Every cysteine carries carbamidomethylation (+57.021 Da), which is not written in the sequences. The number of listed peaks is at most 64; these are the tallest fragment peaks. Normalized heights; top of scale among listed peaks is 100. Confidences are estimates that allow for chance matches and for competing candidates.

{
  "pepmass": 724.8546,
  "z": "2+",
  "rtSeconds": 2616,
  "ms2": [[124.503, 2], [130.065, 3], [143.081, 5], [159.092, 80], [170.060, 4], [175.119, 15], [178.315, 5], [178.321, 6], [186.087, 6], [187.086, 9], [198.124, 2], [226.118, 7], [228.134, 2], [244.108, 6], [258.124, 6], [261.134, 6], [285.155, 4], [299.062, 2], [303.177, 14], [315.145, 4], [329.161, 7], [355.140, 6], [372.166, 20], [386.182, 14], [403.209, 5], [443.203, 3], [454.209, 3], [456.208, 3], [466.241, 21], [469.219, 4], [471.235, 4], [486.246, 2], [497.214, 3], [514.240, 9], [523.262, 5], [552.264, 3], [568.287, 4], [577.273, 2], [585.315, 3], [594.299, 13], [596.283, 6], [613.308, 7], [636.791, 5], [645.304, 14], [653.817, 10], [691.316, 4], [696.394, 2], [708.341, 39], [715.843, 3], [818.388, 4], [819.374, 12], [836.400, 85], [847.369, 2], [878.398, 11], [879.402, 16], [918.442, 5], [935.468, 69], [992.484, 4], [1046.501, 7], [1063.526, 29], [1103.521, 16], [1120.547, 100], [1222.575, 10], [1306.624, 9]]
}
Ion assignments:
175.119 y1
303.177 y2
466.241 y3
594.299 y4
708.341 y5
836.400 y6
935.468 y7
1063.526 y8
1120.547 y9
1306.624 y10
653.817 y10++
143.081 b2
329.161 b3
386.182 b4
514.240 b5
613.308 b6
577.273 y4-NH3
691.316 y5-NH3
819.374 y6-NH3
918.442 y7-NH3
1046.501 y8-NH3
1103.521 y9-NH3
552.264 y9-NH3++
645.304 y10-NH3++
497.214 b5-NH3
596.283 b6-NH3
486.246 a5
585.315 a6
715.843 prec-H2O++
186.087 internal GQ
228.134 internal QV
244.108 internal WG
258.124 internal AW
285.155 internal GQV
315.145 internal AWG
372.166 internal WGQ
443.203 internal AWGQ
471.235 internal WGQV
159.092 immonium W
Sequence: AAWGQVQNQYQR [firm]
Mods: none; Monoisotopic mass: 1447.6957 Da; Mass error: -0.7 ppm; Intensity explained: 83%; Backbone bonds with an ion: 10 of 11

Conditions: Experimental condition: organism: Homo sapiens; method: Orbitrap Fusion Lumos, trypsin digest, EThcD. Proteins were proteolysed with trypsin. Method used for fragmentation: HCD.